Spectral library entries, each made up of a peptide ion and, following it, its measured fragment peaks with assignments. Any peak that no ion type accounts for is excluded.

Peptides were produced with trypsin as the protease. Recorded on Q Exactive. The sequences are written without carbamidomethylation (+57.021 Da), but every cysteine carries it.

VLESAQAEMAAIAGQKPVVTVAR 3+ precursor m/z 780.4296
157.132 ... 1637 = internal AI-CO
173.127 ... 695 = internal VT-CO
175.118 ... 2063 = y1
185.127 ... 930 = internal AI
185.163 ... 10000 = a2
200.102 ... 906 = internal AQ
201.122 ... 895 = internal VT
213.158 ... 6128 = b2
215.138 ... 1721 = internal LE-CO
217.079 ... 629 = internal ES
243.132 ... 2104 = internal LE
287.132 ... 720 = internal SAQ
446.266 ... 915 = y4
741.455 ... 5869 = y7
756.439 ... 789 = y15++
820.959 ... 1041 = y16++
856.476 ... 804 = y17++
869.546 ... 796 = y8
911.994 ... 723 = y18-NH3++
920.494 ... 1044 = y18++
999.543 ... 1938 = y20++
1054.637 ... 4993 = y10
1064.061 ... 1824 = y21++
1064.560 ... 3230 = y21++ isotope
1125.672 ... 5854 = y11
1238.746 ... 2507 = y12
1309.800 ... 956 = y13
P(correct): 99%

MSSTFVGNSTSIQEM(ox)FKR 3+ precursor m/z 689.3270
175.118 ... 8670 = y1
191.084 ... 10000 = a2
201.068 ... 2672 = b2-H2O
219.078 ... 6957 = b2
288.099 ... 4818 = b3-H2O
303.212 ... 2724 = y2
318.142 ... 5921 = internal STF-H2O
336.153 ... 2648 = internal STF
389.145 ... 2638 = b4-H2O
423.186 ... 2072 = internal SSTF
450.280 ... 2039 = y3
621.806 ... 1884 = y10++
675.340 ... 4627 = y12-CH4SO++
707.339 ... 6885 = y12++
724.872 ... 3618 = y13-CH4SO++
726.355 ... 2685 = y5
756.869 ... 5169 = y13++
790.414 ... 4714 = y6-CH4SO
830.408 ... 2920 = y14++
854.411 ... 8202 = y6
967.500 ... 2515 = y7
967.965 ... 2067 = y17++
968.473 ... 2914 = y17++ isotope
1054.530 ... 5808 = y8
1091.582 ... 2721 = y9-CH4SO
1155.583 ... 3709 = y9
1242.618 ... 2182 = y10
1349.669 ... 5597 = y12-CH4SO
1413.671 ... 5393 = y12
P(correct): 99%